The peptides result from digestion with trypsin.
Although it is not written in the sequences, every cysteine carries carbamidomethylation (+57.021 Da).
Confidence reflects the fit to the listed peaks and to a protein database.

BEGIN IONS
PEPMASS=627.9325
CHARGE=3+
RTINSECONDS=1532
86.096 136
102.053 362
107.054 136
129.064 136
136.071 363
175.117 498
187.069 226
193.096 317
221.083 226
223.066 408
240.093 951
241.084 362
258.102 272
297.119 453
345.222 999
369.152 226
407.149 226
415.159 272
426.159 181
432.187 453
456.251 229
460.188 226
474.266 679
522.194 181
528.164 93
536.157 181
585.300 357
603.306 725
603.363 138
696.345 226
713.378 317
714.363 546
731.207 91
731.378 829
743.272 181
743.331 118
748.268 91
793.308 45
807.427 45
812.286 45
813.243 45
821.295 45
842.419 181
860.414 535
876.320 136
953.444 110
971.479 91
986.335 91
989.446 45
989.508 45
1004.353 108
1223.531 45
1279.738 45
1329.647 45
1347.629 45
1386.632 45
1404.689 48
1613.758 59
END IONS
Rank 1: EQGYGEDNEEQEEGLR [very strong, 99%]
Molecular formula: C75H112N22O35 | Monoisotopic mass: 1880.7660 Da | Precursor mass error: +5.1 ppm | Matched intensity: 57% | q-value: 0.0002 | Neutral mass: 1880.776 Da | Residues the ladder does not order: E1-Q2, G3-N8, G14-L15
Ions assigned:
86.096: imm L/I
102.053: a1
175.117: y1
187.069: internal GE
240.093: b2-H2O
241.084: b2-NH3
258.102: b2
297.119: b3-H2O
345.222: y3
407.149: internal GYGE
456.251: y4-H2O
460.188: b4-H2O
474.266: y4
585.300: y5-H2O
603.306: y5
731.378: y6
860.414: y7
989.446: y8
1004.353: b9-H2O